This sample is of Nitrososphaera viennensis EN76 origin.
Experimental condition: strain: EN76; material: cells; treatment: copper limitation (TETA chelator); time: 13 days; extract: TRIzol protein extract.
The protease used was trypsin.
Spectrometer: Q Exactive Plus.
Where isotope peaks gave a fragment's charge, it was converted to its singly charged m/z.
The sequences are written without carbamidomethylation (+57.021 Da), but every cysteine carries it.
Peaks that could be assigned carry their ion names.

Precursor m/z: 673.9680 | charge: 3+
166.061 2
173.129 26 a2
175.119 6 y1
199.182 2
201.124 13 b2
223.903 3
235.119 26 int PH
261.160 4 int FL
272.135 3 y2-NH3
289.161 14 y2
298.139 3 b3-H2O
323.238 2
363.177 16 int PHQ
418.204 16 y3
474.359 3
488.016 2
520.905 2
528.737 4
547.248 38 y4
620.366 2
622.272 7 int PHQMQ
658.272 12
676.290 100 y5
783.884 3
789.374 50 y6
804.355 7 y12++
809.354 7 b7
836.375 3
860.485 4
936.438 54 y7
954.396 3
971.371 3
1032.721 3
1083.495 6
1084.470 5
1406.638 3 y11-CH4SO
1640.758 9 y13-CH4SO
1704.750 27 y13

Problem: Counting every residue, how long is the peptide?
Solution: 16 residues in total.

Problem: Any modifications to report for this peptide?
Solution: Yes, this peptide has oxidation on M9.

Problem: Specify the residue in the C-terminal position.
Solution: Arginine [R].

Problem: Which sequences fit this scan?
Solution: ISDPHQMQM[Oxidation]FLEEENR - 90%; ISDPHQM[Oxidation]QMFLEEENR - 5%

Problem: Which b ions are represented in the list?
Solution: b2 and b7.

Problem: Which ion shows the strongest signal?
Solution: That's y5 at m/z 676.290, in other words the last 5 residues (EEENR), charge 1+.